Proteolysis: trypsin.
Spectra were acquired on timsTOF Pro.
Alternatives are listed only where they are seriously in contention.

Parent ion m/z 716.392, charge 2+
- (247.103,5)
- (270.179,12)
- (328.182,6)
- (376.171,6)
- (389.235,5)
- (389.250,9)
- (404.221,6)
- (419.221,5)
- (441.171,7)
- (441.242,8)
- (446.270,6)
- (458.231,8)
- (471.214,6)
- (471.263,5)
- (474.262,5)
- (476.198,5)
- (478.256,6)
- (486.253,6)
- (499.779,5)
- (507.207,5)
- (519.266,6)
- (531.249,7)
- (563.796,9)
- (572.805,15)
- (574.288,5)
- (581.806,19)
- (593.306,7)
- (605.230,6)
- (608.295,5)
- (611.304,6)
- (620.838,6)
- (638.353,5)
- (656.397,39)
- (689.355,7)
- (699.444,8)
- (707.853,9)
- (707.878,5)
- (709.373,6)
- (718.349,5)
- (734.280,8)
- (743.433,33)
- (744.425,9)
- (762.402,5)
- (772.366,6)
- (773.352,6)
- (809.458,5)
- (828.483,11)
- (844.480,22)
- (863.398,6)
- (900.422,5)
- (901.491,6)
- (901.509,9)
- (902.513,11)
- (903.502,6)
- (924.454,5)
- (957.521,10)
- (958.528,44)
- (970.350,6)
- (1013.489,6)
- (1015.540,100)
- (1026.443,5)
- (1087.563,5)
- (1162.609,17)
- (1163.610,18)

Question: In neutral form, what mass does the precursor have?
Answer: 1430.769 Da, obtained as 2 × (m/z − 1.00728).

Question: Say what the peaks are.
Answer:
- y6, 656.397
- y7, 743.433
- y8, 844.480
- y9, 901.509
- y10, 958.528
- y11, 1015.540
- y12, 1162.609
- y12 2+, 581.806
- y13 2+, 638.353
- b3, 270.179
- b5, 474.262
- b8, 689.355
- y12-H2O 2+, 572.805
- a5, 446.270
- parent-NH3 2+, 707.878
- y12 isotope, 1163.610

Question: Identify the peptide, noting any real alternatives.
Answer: GVLFGGGTSPALLSR
Posterior probability: 0.99
Runners-up: none